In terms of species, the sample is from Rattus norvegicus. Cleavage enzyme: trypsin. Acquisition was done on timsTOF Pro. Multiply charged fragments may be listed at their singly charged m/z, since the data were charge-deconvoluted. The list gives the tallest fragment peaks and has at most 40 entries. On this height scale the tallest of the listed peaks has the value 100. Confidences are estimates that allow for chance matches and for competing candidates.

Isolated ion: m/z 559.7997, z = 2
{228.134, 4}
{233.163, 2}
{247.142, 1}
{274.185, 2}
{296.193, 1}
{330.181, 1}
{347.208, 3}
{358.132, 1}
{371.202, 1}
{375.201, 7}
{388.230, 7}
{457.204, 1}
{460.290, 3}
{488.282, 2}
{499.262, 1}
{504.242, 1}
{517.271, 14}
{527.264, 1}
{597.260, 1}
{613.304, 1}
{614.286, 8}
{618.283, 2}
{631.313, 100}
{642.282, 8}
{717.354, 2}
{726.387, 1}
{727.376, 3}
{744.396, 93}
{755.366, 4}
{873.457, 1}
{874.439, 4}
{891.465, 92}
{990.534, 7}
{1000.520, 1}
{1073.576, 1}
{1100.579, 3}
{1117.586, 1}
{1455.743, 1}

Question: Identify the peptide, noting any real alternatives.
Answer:
- GAVFINENVR	99%

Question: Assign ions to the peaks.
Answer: 274.185 = y2, 388.230 = y3, 517.271 = y4, 631.313 = y5, 744.396 = y6, 891.465 = y7, 990.534 = y8, 228.134 = b3, 375.201 = b4, 488.282 = b5, 371.202 = y3-17, 499.262 = y4-18, 613.304 = y5-18, 614.286 = y5-17, 726.387 = y6-18, 727.376 = y6-17, 873.457 = y7-18, 874.439 = y7-17, 347.208 = a4, 460.290 = a5, 247.142 = int(VF), 358.132 = int(NEN), 457.204 = int(NENV), 504.242 = int(FINE)

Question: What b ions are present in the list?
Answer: b3, b4 and b5.

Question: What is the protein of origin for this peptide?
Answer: Glutamyl endopeptidase (sspA, P0C1U8, Staphylococcus aureus), residues 262 to 271.

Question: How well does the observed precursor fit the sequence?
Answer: The error is -2.8 ppm, given a calculated m/z of 559.8013.